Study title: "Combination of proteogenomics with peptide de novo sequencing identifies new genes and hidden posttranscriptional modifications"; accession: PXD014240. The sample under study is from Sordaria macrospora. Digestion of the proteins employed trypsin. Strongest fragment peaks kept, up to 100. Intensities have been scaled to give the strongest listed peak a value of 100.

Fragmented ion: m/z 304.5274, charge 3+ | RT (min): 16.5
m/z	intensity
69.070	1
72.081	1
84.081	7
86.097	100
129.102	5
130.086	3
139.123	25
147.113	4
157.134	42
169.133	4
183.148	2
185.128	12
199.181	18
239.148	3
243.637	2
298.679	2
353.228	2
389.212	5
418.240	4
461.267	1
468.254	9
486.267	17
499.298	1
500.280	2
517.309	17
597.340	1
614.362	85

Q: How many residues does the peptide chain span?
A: It contains 8 residues.

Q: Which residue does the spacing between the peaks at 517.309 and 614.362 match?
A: Observed 97.053, residue mass 97.053, matched to proline (P).

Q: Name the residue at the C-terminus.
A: Lysine, K.

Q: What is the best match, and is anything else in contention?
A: ALIPVRDK (99%)

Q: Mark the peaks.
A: 72.081 (imm V), 84.081 (imm K-NH3), 86.097 (imm L/I), 129.102 (y(1)-H2O), 130.086 (y(1)-NH3), 147.113 (y(1)), 157.134 (a(2)), 185.128 (b(2)), 298.679 (y(5)-H2O^2), 353.228 (int PVR), 418.240 (y(3)), 468.254 (int PVRD), 499.298 (y(4)-H2O), 500.280 (y(4)-NH3), 517.309 (y(4)), 597.340 (y(5)-NH3), 614.362 (y(5))

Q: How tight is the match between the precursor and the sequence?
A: Theoretical m/z 304.5273; mass error +0.4 ppm.

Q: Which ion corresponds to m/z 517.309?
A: The signal at m/z 517.309 corresponds to y(4), namely the last 4 residues (VRDK), charge 1+.

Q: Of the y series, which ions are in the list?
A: y1, y3, y4 and y5.

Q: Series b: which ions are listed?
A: b2.